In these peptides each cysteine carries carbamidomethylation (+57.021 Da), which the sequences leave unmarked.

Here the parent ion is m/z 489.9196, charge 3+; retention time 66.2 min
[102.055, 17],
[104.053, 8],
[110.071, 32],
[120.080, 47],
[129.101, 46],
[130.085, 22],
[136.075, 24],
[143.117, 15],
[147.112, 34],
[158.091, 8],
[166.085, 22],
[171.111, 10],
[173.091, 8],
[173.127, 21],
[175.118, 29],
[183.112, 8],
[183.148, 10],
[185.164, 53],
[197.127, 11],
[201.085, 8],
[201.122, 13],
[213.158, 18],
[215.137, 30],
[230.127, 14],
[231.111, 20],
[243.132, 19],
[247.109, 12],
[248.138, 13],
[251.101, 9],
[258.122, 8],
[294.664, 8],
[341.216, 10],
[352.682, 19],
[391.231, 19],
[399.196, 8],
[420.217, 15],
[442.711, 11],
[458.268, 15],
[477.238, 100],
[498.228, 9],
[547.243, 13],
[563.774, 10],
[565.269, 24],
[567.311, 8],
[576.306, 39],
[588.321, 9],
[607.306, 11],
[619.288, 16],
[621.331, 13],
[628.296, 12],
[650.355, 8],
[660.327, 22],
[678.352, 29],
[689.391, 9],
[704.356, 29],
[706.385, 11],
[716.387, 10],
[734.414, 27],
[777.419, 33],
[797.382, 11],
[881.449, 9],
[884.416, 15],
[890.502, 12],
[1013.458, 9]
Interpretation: VLELESHLENER (0.99)
Mods: none
Precursor mass error: +0.3 ppm
Intensity explained: 24%
Bonds covered: 8 of 11
Organism: Sparus aurata
Matched peaks: 102.055 = imm(E), 110.071 = imm(H), 158.091 = y1-NH3, 175.118 = y1, 185.164 = a2, 213.158 = b2, 399.196 = y6++, 442.711 = y7++, 498.228 = y8-H2O++, 547.243 = y4, 563.774 = y9++, 619.288 = y10-H2O++, 628.296 = y10++, 660.327 = y5, 797.382 = y6, 884.416 = y7, 1013.458 = y8

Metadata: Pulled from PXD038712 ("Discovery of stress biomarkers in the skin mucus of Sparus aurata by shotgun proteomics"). Organism: Sparus aurata. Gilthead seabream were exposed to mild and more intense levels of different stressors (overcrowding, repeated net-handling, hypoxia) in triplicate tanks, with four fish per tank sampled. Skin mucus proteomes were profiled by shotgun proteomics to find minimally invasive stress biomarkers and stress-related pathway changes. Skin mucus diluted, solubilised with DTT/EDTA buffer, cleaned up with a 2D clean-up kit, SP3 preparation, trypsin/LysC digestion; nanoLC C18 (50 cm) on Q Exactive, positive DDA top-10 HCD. The sample: material: skin mucus; treatment: repeated net-handling. Digestion protease: trypsin. MS used: Q Exactive.